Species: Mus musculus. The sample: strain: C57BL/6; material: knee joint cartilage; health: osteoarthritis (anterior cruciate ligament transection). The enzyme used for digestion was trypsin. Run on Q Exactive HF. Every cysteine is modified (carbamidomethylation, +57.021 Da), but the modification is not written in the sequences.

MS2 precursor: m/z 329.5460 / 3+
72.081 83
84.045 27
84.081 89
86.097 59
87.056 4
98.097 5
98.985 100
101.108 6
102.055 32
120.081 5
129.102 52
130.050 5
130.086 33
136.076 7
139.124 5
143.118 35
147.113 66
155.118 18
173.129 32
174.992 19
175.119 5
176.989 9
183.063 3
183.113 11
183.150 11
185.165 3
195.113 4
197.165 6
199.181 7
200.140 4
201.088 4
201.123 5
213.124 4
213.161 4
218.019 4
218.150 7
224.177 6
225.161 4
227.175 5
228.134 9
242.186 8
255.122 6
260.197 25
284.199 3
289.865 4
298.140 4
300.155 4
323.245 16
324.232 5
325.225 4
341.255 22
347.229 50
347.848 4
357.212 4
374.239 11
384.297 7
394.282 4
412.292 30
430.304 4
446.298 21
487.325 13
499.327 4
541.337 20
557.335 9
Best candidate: KLVAEVSLK [0.99]
Modified residues: none | Theoretical neutral mass: 985.6172 Da | Precursor error: -1.0 ppm | Matched intensity: 69% | Bond coverage: 7 of 8 | Protein match: Protein-glutamine gamma-glutamyltransferase 2 (Tgm2, P21981) | Organism: Mus musculus
Peak labels:
| m/z | ion |
|---|---|
| 84.081 | K-NH3 immonium |
| 72.081 | V immonium |
| 147.113 | y1 |
| 86.097 | L/I immonium |
| 129.102 | y1-H2O |
| 347.229 | y3 |
| 130.086 | y1-NH3 |
| 102.055 | E immonium |
| 173.129 | internal SL-CO |
| 412.292 | b4 |
| 84.045 | E-H2O immonium |
| 260.197 | y2 |
| 341.255 | b3 |
| 446.298 | y4 |
| 541.337 | b5 |
| 323.245 | b3-H2O |
| 183.113 | internal SL-H2O |
| 557.335 | y5-H2O |
| 242.186 | b2 |
| 384.297 | a4 |
| 224.177 | b2-H2O |
| 101.108 | a1 |
| 324.232 | b3-NH3 |
| 201.123 | internal SL |
| 300.155 | internal VAE |
| 225.161 | b2-NH3 |
| 213.161 | internal LV |
| 201.088 | internal AE |
| 394.282 | b4-H2O |
| 284.199 | internal LVA |
| 185.165 | internal LV-CO |